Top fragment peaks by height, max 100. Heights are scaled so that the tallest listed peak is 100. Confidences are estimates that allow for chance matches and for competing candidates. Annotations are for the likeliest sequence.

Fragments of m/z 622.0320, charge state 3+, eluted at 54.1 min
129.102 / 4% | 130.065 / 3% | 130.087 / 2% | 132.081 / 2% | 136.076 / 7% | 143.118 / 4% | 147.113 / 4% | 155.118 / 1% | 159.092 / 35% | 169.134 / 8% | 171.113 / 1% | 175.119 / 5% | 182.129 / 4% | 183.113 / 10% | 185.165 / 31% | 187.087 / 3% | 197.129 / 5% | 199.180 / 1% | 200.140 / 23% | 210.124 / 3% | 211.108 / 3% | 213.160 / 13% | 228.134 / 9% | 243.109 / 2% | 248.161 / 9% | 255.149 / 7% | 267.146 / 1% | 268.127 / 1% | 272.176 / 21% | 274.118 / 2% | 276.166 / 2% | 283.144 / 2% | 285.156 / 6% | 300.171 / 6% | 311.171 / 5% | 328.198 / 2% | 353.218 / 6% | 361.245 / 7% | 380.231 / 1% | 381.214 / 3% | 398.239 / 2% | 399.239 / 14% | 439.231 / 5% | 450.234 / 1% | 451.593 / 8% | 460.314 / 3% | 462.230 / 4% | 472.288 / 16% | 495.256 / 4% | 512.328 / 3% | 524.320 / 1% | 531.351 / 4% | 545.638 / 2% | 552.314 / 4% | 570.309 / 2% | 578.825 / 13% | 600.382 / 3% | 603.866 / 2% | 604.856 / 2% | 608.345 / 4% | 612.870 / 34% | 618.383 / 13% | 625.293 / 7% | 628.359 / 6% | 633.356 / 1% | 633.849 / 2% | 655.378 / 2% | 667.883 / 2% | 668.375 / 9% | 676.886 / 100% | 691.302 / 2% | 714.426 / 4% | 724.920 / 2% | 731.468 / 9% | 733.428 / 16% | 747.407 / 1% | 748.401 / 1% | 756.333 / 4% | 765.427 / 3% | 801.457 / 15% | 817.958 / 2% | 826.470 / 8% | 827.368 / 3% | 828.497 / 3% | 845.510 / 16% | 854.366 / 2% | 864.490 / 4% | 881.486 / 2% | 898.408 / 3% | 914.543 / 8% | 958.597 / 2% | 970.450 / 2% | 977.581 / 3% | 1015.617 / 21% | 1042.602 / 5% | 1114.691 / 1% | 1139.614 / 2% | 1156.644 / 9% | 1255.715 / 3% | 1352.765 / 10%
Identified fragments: 159.09 [W immonium], 169.13 [internal-PV-CO], 175.12 [y(1)], 185.17 [a(2)], 197.13 [internal-PV], 213.16 [b(2)], 228.13 [y(4)-NH3++], 243.11 [internal-NQ], 272.18 [internal-WL-CO], 300.17 [internal-WL], 311.17 [internal-PVN], 399.24 [b(3)], 439.23 [internal-PVNQ], 472.29 [y(4)], 512.33 [b(4)], 552.31 [internal-PVNQL], 570.31 [y(10)-NH3++], 578.83 [y(10)++], 600.38 [y(5)], 628.36 [y(11)++], 667.88 [y(12)-H2O++], 668.38 [y(12)-NH3++], 676.89 [y(12)++], 714.43 [y(6)], 724.92 [y(13)-NH3++], 733.43 [y(13)++], 801.46 [y(7)], 817.96 [y(14)-NH3++], 826.47 [y(14)++], 914.54 [y(8)], 1042.60 [y(9)], 1139.61 [y(10)-NH3], 1156.64 [y(10)], 1255.72 [y(11)], 1352.77 [y(12)]
First choice: LVWLPVNQLSNKPSLR
Chance of being right: 0.99
Elemental formula: C86H142N24O22 | Monoisotopic mass: 1863.0731 Da | Explained intensity: 57% | Cleavages seen: 12 of 15 | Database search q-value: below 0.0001 | Species: Photorhabdus laumondii | Order taken from the database: L1-V2, P13-L15
Probably co-isolated: YDANNIYLAAMYGETR, charge 3, m/z 622.29; its peaks: 276.17 [y(2)], 462.23 [y(4)], 625.29 [y(5)], 691.30 [b(6)], 756.33 [y(6)], 827.37 [y(7)], 854.37 [b(7)], 898.41 [y(8)]

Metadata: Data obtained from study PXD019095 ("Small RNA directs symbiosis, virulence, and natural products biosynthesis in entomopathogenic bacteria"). Organism(s): Photorhabdus laumondii. The enzyme used for digestion was trypsin. Spectrometer: Q Exactive.